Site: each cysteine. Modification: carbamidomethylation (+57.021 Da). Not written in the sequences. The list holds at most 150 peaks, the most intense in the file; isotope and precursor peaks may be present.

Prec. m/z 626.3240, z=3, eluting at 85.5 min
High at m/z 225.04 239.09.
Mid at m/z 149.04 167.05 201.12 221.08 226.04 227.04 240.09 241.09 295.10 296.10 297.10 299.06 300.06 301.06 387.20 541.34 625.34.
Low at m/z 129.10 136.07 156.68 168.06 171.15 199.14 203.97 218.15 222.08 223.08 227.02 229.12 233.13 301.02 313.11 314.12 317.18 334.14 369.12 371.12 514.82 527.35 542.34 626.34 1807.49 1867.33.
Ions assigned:
| m/z | ion |
|---|---|
| 218.15 | y2 +AK |
| 527.35 | y5 +PIV |
| 334.14 | b3 +EGF |
| 129.10 | y1-H2O |
| 201.12 | y2-NH3 |
| 136.07 | Y immonium |
Likeliest peptide: EGFVVLPYTNDDPIVAK
Confidence in the match: 60%
Also possible: anything else [40%]
Measured neutral mass: 1875.950 Da

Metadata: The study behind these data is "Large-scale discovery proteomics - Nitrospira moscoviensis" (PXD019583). The sample comes from Nitrospira moscoviensis. Experimental condition: run type: fraction series; strain: M-1; genome: NZ_CP011801.1; material: cells; medium: NOB mineral salts medium with nitrite; setting: membrane bioreactor, steady state; extract: soluble protein fraction, high pH reversed-phase fractionated; fraction: high pH fraction 4. The enzyme used for digestion was trypsin. The peptides were measured on Q Exactive.